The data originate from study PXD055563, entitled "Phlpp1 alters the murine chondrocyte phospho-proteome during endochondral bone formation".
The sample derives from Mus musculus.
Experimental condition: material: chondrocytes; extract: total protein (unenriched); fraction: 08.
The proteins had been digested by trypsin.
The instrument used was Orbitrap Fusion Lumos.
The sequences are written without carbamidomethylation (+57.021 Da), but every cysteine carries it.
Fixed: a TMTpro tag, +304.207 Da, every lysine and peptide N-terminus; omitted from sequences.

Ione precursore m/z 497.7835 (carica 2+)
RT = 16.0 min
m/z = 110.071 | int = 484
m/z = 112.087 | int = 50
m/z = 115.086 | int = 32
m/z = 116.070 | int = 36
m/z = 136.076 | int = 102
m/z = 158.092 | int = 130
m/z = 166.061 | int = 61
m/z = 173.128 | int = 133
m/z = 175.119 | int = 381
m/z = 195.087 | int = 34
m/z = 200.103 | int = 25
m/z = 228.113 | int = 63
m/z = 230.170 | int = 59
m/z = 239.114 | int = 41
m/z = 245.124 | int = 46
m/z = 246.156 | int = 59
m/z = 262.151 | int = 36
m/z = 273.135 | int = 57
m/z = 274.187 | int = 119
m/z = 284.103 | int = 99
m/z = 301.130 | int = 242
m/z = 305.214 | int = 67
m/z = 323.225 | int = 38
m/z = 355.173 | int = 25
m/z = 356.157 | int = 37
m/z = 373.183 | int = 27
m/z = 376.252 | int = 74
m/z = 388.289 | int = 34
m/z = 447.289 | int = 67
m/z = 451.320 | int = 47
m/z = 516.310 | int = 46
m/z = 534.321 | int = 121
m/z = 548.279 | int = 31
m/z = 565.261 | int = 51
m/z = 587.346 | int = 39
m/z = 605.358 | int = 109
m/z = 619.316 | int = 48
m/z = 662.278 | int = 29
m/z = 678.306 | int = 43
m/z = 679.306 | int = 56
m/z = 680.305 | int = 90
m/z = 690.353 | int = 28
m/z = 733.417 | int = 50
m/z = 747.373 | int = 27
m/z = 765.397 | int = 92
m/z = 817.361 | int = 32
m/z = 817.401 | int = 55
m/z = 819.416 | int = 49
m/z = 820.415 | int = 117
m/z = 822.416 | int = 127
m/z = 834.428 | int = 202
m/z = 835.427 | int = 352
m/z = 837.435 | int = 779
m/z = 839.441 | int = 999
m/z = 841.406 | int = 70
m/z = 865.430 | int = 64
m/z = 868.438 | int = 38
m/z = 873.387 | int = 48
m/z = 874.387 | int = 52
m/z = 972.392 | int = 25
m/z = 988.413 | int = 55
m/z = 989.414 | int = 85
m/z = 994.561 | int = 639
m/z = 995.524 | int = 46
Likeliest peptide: AASAQSR (confidence 0.99)
Elemental formula: C34[13C]7H72N12[15N]2O14 | Monoisotopic mass: 993.5528 Da | Mass error: -0.4 ppm | Intensity explained: 27% | Bond coverage: 6 of 6 | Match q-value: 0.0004 | Measured neutral mass: 993.552 Da | Order not fixed by the main ion series: none
Fragment annotation: imm. R-NH3 at 112.09 | y1-NH3+ at 158.09 | y1+ at 175.12 | y2-NH3+ at 245.12 | y2+ at 262.15 | whole tag at 305.21 | y3-NH3+ at 373.18 | b1+ at 376.25 | b2+ at 447.29 | b3-H2O+ at 516.31 | b3+ at 534.32 | y5+ at 548.28 | b4-H2O+ at 587.35 | b4+ at 605.36 | y6+ at 619.32 | b5+ at 733.42 | p+ at 994.56